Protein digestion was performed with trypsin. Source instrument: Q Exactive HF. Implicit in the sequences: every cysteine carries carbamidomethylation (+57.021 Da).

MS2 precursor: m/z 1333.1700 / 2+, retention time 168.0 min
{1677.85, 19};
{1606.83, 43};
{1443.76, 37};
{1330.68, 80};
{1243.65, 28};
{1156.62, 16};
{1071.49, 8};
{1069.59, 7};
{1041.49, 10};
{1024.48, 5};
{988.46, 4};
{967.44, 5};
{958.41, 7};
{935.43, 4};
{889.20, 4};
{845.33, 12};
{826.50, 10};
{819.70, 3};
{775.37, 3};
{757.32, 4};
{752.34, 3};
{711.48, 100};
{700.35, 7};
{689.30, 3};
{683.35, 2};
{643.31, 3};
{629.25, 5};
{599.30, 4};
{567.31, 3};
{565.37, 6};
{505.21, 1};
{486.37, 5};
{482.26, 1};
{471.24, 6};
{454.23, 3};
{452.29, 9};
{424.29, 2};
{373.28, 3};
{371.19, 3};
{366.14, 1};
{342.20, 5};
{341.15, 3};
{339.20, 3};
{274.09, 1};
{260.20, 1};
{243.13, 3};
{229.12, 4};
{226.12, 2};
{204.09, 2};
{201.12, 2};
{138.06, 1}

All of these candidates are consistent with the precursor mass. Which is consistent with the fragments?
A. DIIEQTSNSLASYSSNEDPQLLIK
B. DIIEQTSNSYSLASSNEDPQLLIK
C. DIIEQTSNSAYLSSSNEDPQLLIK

C: DIIEQTSNSAYLSSSNEDPQLLIK. Series b and y, matched ions: 15 for A, 15 for B and 18 for C.

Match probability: 99%
Fragment ions: 201.12 -> a2; 226.12 -> int(PQ); 229.12 -> b2; 243.13 -> int(IE); 260.20 -> y2; 339.20 -> int(PQL); 341.15 -> int(DPQ); 342.20 -> b3; 371.19 -> int(IEQ); 373.28 -> y3; 452.29 -> int(PQLL); 454.23 -> int(DPQL); 471.24 -> b4; 486.37 -> y4; 565.37 -> int(PQLLI); 599.30 -> b5; 700.35 -> b6; 711.48 -> y6; 826.50 -> y7; 988.46 -> b9; 1041.49 -> b10-18; 1069.59 -> y9; 1156.62 -> y10; 1243.65 -> y11; 1330.68 -> y12; 1443.76 -> y13; 1606.83 -> y14; 1677.85 -> y15